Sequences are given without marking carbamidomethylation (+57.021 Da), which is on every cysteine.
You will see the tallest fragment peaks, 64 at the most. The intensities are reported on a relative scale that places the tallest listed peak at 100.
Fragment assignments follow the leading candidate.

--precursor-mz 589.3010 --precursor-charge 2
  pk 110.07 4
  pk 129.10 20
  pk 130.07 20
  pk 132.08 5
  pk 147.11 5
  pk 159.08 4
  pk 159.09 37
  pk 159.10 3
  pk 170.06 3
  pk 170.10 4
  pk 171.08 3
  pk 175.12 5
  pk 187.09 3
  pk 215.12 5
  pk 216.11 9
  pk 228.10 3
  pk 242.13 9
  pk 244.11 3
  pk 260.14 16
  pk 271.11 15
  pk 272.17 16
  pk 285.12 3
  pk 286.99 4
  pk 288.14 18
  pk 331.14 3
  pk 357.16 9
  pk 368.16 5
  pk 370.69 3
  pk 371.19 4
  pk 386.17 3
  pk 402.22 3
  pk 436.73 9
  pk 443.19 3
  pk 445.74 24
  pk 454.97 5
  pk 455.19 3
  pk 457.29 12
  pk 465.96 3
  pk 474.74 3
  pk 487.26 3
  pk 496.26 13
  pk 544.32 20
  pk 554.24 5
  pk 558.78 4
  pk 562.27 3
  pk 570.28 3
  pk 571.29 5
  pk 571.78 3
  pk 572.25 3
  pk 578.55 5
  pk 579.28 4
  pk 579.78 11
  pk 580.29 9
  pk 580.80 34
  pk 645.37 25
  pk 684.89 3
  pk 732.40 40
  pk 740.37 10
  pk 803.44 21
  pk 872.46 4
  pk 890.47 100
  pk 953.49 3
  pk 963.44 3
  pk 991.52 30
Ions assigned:
* 890.47 = y9
* 732.40 = y7
* 159.09 = imm. W
* 580.80 = prec-NH3 2+
* 991.52 = y10
* 645.37 = y6
* 445.74 = y9 2+
* 803.44 = y8
* 544.32 = y5
* 288.14 = b2
* 260.14 = a2
* 272.17 = y2
* 496.26 = y10 2+
* 457.29 = y4
* 436.73 = y9-H2O 2+
* 580.29 = prec-H2O 2+
* 357.16 = b3-H2O
* 175.12 = y1
* 872.46 = y9-H2O
* 402.22 = y8 2+
* 487.26 = y10-H2O 2+
Ranking:
#1 WTSASTSGKPR	0.99
PTMs: none
Calculated mass: 1176.5887 Da
Intensity explained: 67%
Backbone bonds with an ion: 9 of 10
Precursor neutral mass: 1176.587 Da

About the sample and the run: The sample is from Homo sapiens. Precursors were fragmented using HCD.